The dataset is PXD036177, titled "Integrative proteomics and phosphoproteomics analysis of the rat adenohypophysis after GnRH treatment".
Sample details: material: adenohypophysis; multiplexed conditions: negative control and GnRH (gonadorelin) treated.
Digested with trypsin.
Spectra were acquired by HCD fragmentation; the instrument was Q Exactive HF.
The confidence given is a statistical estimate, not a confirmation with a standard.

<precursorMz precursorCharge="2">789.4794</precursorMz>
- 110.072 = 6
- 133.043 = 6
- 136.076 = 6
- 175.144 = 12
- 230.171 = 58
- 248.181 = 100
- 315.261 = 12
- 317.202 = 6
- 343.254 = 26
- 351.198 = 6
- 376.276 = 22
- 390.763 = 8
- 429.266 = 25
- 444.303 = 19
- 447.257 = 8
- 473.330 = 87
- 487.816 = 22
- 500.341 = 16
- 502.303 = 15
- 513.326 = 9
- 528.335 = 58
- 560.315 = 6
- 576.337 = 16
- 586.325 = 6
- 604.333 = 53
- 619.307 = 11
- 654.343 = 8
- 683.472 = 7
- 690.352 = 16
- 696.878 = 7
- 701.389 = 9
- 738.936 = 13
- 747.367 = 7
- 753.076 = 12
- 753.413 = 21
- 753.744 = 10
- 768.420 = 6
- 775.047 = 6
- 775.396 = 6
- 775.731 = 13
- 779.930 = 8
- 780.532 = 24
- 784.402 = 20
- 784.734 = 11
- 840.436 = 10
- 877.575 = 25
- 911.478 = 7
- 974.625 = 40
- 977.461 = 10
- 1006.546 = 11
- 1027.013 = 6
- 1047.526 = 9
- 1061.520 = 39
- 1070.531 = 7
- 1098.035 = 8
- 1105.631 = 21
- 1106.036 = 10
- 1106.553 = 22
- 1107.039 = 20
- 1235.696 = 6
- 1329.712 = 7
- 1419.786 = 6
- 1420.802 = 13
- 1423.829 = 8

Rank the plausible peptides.
(+229.16)-ITC(+57.02)PPPPIPK(+229.16) [99%]

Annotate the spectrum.
473.330: y2, 230.171: intact tag, 604.333: b3, 974.625: y7, 343.254: b1, 877.575: y6, 376.276: y1, 487.816: y7^2+, 1105.631: b8, 444.303: b2, 576.337: a3, 502.303: internal PPPPI, 315.261: a1, 701.389: b4, 390.763: y5^2+, 683.472: y4, 1235.696: y9, 586.325: b3-H2O, 133.043: imm C(cam)